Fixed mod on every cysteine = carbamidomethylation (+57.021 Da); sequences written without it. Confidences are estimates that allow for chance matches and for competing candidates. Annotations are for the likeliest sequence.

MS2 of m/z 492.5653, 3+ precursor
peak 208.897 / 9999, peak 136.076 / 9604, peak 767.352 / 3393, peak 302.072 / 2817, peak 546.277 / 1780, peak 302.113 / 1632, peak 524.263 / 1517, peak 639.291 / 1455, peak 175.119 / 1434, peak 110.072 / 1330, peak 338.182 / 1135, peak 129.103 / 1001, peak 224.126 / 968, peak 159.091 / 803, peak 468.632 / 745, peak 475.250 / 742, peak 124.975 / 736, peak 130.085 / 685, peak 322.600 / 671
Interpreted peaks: 175.12 (y1); 338.18 (y2); 524.26 (y3); 639.29 (y4); 767.35 (y6); 475.25 (b4); 546.28 (b5); 302.11 (DW internal); 110.07 (Imm-H); 136.08 (Imm-Y); 159.09 (Imm-W)
Top candidate: HHSLAYGADWYR
Estimated confidence: 99%
Other possibilities: none
Modified residues: none | Monoisotopic mass: 1474.6742 Da | Mass error: -0.1 ppm | Explained intensity: 58%

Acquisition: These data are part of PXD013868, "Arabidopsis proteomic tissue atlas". Sample source (organism): Arabidopsis thaliana. Enzymatic digestion was performed using trypsin. How were the spectra acquired? On Q Exactive HF, using HCD.